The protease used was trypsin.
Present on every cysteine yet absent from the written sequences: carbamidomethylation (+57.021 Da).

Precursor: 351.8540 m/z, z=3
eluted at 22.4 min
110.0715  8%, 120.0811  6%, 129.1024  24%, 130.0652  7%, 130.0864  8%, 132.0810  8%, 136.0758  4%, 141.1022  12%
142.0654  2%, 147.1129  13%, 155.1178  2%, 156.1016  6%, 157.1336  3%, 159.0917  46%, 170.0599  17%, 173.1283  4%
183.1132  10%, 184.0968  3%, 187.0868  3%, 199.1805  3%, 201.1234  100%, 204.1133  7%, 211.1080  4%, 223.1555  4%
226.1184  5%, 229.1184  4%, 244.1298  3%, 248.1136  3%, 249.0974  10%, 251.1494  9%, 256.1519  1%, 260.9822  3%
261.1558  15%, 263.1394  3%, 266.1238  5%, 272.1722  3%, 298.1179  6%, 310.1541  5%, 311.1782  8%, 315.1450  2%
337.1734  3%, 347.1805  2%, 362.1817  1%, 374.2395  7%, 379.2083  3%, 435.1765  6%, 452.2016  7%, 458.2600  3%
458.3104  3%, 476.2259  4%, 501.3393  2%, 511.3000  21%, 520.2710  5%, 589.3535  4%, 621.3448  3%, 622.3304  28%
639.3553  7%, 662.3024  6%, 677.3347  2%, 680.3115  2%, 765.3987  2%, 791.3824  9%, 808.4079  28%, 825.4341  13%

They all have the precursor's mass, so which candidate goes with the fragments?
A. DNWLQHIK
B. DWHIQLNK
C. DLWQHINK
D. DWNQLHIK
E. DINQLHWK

DLWQHINK, option C.

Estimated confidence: very high
Annotation: 110.0715 H immonium, 129.1024 y1-H2O, 130.0864 y1-NH3, 147.1129 y1, 159.0917 W immonium, 201.1234 a2, 211.1080 b2-H2O, 223.1555 int(HI-CO), 229.1184 b2, 244.1298 y2-NH3, 251.1494 int(HI), 256.1519 y4 2+, 261.1558 y2, 266.1238 int(QH), 315.1450 int(WQ), 374.2395 y3, 379.2083 int(QHI), 452.2016 int(WQH), 511.3000 y4, 622.3304 y5-NH3, 639.3553 y5, 662.3024 b5-H2O, 680.3115 b5, 808.4079 y6-NH3, 825.4341 y6